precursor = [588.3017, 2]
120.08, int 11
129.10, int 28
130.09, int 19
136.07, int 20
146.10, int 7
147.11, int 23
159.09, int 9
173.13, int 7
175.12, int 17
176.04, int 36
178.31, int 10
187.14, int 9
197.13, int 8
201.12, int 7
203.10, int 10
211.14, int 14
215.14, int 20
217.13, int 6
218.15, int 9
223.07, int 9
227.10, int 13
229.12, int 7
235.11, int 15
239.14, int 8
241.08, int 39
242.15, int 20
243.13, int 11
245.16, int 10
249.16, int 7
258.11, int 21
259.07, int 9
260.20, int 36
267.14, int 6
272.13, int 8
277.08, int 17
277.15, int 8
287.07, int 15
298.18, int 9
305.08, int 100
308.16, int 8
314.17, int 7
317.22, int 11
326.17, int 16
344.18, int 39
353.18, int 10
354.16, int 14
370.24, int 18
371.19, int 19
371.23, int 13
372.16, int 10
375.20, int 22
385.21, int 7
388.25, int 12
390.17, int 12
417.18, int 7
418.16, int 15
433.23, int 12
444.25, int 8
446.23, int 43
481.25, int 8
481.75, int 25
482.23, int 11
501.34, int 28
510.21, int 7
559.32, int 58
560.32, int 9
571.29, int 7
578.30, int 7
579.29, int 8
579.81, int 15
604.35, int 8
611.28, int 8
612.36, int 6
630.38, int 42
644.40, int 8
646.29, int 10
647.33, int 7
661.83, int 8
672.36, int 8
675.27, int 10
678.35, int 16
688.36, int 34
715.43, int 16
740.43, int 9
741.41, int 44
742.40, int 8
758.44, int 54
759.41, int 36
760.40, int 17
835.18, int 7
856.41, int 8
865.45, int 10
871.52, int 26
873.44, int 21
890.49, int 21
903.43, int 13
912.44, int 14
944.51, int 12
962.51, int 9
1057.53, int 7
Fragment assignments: 129.10 (y1-H2O); 130.09 (y1-NH3); 147.11 (y1); 176.04 (b1); 241.08 (b2-CH4SO); 260.20 (y2); 277.08 (a2); 287.07 (b2-H2O); 305.08 (b2); 353.18 (internal ELQ-H2O); 354.16 (b3-CH4SO); 370.24 (y3-H2O); 371.19 (internal ELQ); 371.23 (y3-NH3); 388.25 (y3); 390.17 (a3); 418.16 (b3); 501.34 (y4); 579.29 (prec-H2O 2+); 630.38 (y5); 675.27 (b5); 740.43 (y6-H2O); 741.41 (y6-NH3); 758.44 (y6); 871.52 (y7)
Matches:
  (fo)-M(ox)ELQEIQLK 45%
  (fo)-M(ox)EIQEIQLK 45%
Observed mass: 1174.589 Da

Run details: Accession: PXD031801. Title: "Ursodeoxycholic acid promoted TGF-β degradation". Organism: Mus musculus. Proteins were proteolysed with trypsin. MS instrument: Orbitrap Fusion Lumos | fragmentation: HCD.